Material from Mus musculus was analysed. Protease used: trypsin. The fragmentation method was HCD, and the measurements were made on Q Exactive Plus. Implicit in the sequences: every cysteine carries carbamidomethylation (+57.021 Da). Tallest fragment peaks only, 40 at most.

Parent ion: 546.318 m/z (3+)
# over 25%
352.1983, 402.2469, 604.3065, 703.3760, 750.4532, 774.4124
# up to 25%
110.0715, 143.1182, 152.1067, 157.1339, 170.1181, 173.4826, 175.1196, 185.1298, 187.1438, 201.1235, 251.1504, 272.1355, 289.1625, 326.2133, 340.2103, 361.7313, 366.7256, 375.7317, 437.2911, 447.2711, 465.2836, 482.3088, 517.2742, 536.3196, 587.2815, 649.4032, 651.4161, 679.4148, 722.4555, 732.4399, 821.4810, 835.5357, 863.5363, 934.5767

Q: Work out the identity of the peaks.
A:
604.31: y5
750.45: b6
402.25: y3
703.38: y6
774.41: y7
352.20: b3
863.54: b7
517.27: y4
679.41: b5
934.58: b8
465.28: b4
175.12: y1
110.07: immonium H
272.14: y2-NH3
732.44: b6-H2O
289.16: y2
340.21: b5++
375.73: b6++
185.13: AL internal
536.32: HIK(hib)A internal
187.14: a2
587.28: y5-NH3
251.15: LH internal
722.46: a6
651.42: a5
447.27: b4-H2O
437.29: a4
157.13: AL-CO internal
366.73: b6-H2O++

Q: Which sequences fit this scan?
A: TLHIK(hib)ALAVSDLNR
Confidence in the match: good

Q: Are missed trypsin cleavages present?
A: Zero.

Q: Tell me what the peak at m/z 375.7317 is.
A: Identity of m/z 375.7317: b6++ - the first 6 residues (TLHIKA), charge 2+.

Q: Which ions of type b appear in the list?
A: b3, b4, b5, b6, b7 and b8.